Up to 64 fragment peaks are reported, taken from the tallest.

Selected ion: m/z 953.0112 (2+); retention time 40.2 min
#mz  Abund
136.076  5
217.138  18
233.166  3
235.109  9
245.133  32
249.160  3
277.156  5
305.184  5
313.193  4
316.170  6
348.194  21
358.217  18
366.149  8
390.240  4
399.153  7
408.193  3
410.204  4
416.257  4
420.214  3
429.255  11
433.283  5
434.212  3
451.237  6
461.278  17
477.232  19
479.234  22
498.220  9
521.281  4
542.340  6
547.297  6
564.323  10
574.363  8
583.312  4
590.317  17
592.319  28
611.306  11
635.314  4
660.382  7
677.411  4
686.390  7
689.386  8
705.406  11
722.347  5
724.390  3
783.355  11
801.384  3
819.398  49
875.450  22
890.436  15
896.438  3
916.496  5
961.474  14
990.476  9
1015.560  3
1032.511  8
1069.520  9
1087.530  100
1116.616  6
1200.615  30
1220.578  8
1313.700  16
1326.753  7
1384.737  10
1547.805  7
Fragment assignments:
y3 +SAK 305.184
y4 +D 420.214
y5 +G 477.232
y6 +I 590.317
y7 +V 689.386
y9 +GE 875.450
y10 +D 990.476
y11 +P 1087.530
y12 +L 1200.615
y13 +I 1313.700
y14 +A 1384.737
y15 +Y 1547.805
b2 +ML 245.133
b3 +I 358.217
b4 +Y 521.281
b5 +A 592.319
b6 +I 705.406
y11-H2O 1069.520
a2 217.138
a5 564.323
a6 677.411
internal YA 235.109
internal IY-CO 249.160
internal IY 277.156
internal IYA 348.194
internal LIY 390.240
internal PDGE 399.153
internal LIYA 461.278
internal PDGEV 498.220
internal PDGEVI 611.306
immonium Y 136.076
Potential peptides: {"MLIYAILPDGEVIGDSAK": "firm"}
Elemental formula: C86H141N19O27S
Monoisotopic mass: 1903.9965 Da
Explained intensity: 64%
Bonds covered: 13 of 17
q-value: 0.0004
Order not fixed by the main ion series: M1-L2, G10-E11, S16-K18
Apparently also in the isolation window: GNPTVEAEVHLEGGFVGMAAAPSGASTGSR (3+, m/z 952.80): y7 635.314, y8 722.347, y9 819.398, y10 890.436, y11 961.474, y12 1032.511, y14 1220.578

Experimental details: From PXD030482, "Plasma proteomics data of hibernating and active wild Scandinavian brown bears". The origin of the sample is Ursus arctos arctos. Conditions of this sample: material: blood plasma (EDTA); extract: 50K MWCO filter permeate. Peptides were generated by digestion with trypsin. Precursors were fragmented using HCD; instrument: Q Exactive HF.